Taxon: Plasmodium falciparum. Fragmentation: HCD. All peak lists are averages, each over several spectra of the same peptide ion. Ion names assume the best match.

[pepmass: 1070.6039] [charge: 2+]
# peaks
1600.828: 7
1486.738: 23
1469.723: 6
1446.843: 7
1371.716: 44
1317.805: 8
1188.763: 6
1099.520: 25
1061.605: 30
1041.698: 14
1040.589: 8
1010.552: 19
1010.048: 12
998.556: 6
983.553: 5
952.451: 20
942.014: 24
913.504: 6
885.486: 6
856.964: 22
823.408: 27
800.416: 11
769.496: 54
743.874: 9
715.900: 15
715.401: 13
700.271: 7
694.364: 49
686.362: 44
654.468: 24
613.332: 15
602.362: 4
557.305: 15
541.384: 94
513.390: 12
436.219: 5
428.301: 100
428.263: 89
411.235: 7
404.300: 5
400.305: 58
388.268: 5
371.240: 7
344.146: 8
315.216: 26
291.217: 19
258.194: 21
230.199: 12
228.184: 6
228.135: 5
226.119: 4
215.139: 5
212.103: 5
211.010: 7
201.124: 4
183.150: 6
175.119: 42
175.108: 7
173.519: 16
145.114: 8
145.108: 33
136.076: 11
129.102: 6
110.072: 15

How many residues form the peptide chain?
It has 16 residues.

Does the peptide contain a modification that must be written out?
Yes. Modification(s): an iTRAQ 4-plex tag on the N-terminus and an iTRAQ 4-plex tag on K7.

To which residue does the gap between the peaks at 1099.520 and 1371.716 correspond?
The spacing comes out at 272.196. That corresponds to lysine (K) with an iTRAQ 4-plex tag, residue mass 272.197.

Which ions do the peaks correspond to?
175.12 y1+, 371.24 y3+, 428.26 y4+, 557.31 y5+, 694.36 y6+, 823.41 y7+, 952.45 y8+, 1099.52 y9+, 1371.72 y10+, 686.36 y10++, 1486.74 y11+, 743.87 y11++, 800.42 y12++, 913.50 y14++, 942.01 y15++, 258.19 b1+, 315.22 b2+, 428.30 b3+, 541.38 b4+, 654.47 b5+, 769.50 b6+, 1041.70 b7+, 1188.76 b8+, 1317.81 b9+, 1446.84 b10+, 885.49 b13++, 983.55 b15++, 411.24 y4-NH3+, 1469.72 y11-NH3+, 230.20 a1+, 400.31 a3+, 513.39 a4+, 1061.61 precursor-H2O++, 110.07 Imm-H, 145.11 intact tag

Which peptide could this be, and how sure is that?
(+144.10)-IGILIDK(+144.10)FEEHEGPVR
Probability correct: 99%
Lower-ranked matches: nothing close

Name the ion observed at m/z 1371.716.
You are looking at y10+ at m/z 1371.716, which corresponds to the last 10 residues (KFEEHEGPVR), charge 1+.

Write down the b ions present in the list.
b1, b2, b3, b4, b5, b6, b7, b8, b9, b10, b13 and b15.

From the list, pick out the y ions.
y1, y3, y4, y5, y6, y7, y8, y9, y10, y11, y12, y14 and y15.